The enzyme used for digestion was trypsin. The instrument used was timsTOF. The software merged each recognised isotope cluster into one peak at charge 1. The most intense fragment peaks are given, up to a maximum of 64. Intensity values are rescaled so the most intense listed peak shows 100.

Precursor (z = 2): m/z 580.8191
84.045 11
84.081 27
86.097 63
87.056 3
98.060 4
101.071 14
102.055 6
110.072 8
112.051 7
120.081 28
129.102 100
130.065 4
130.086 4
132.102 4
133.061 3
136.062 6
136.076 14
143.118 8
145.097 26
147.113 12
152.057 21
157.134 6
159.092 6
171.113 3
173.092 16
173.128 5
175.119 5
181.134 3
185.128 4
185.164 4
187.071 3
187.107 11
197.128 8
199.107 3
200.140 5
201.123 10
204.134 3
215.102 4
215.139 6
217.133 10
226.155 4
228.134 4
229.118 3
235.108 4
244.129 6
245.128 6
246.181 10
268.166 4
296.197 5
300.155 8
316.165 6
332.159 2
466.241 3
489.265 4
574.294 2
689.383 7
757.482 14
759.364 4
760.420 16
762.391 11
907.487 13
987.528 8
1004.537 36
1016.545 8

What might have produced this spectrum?
(cam)-VPFASIQDVK, probability 90%

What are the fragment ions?
y1+ (147.11); y2+ (246.18); y4+ (489.27); y6+ (689.38); y7+ (760.42); y8+ (907.49); y9+ (1004.54); y1-NH3+ (130.09); a1+ (129.10); a2+ (226.16); internal SI-CO (173.13); internal DV-CO (187.11); internal SI (201.12); internal DV (215.10); internal PF-CO (217.13); internal PF (245.13); internal PFA (316.17); imm Q-NH3 (84.05); imm K-NH3 (84.08); imm L/I (86.10); imm Q (101.07); imm F (120.08)

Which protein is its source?
Carboxypeptidase A2 (Cpa2, Q504N0), residues 67 to 76.

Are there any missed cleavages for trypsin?
None present.

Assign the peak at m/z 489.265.
The peak at m/z 489.265 belongs to y4+, i.e. the last 4 residues (QDVK), charge 1+.

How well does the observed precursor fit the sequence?
Error -0.1 ppm vs. calculated m/z 580.8191.